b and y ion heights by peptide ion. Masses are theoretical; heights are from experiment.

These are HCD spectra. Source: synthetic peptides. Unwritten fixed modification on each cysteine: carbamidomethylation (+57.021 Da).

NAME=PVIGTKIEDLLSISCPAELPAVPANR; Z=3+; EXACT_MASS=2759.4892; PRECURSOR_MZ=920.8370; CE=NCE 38
175.119[293] y1
197.128[248] b2
310.213[85] b3
457.252[603] y4
468.282[50] b5
533.811[47] b10^2
556.320[86] y5
596.377[66] b6
627.357[90] y6
633.869[35] b12^2
724.410[1000] y7
837.494[228] y8
838.503[102] b8
953.530[99] b9
966.537[142] y9
1037.574[69] y10
1066.614[142] b10
1134.627[500] y11
1266.730[73] b12
1294.657[62] y12
1381.689[120] y13

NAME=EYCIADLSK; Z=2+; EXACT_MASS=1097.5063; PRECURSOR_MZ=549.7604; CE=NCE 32
147.113[97] y1
234.145[289] y2
293.113[61] b2
323.692[8] y6^2
347.229[259] y3
403.707[115] y7^2
453.144[64] b3
462.256[270] y4
485.239[20] y8^2
533.293[1000] y5
646.377[585] y6
806.408[519] y7
969.471[23] y8

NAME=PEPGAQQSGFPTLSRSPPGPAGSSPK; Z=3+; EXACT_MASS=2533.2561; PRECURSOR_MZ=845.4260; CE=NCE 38
147.113[229] y1
227.103[368] b2
244.166[1000] y2
324.155[24] b3
331.198[269] y3
381.177[31] b4
418.230[60] y4
447.738[38] y10^2
452.214[37] b5
475.251[149] y5
546.288[31] y6
580.273[16] b6
612.820[41] y13^2
643.341[116] y7
669.362[19] y14^2
700.362[75] y8
719.886[30] y15^2
768.412[306] y16^2
797.415[141] y9
841.947[65] y17^2
870.457[109] y18^2
894.468[256] y10
913.973[188] y19^2
946.469[18] b19^2
978.003[86] y20^2
981.500[72] y11
1042.032[30] y21^2
1077.551[28] y22^2
1106.061[45] y23^2
1137.601[34] y12
1154.588[43] y24^2
1224.633[72] y13
1337.717[32] y14
1438.765[34] y15
1535.818[180] y16
1739.907[23] y18
1826.940[19] y19

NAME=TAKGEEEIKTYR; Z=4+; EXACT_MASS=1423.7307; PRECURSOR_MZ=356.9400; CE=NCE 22
173.092[10] b2
175.119[39] y1
220.119[25] y3^2
284.166[40] y4^2
338.182[47] y2
340.708[165] y5^2
405.229[29] y6^2
418.223[230] y10^3
439.230[159] y3
441.902[1000] y11^3
469.751[54] y7^2
534.272[19] y8^2
562.783[409] y9^2
567.325[302] y4
626.830[24] y10^2
745.336[27] b7

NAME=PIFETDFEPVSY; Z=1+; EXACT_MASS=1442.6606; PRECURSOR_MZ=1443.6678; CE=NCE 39
182.081[53] y1
211.144[1000] b2
269.113[108] y2
358.213[350] b3
368.182[8] y3
465.234[19] y4
487.255[172] b4
588.303[34] b5
703.330[76] b6
850.398[4] b7
979.441[2] b8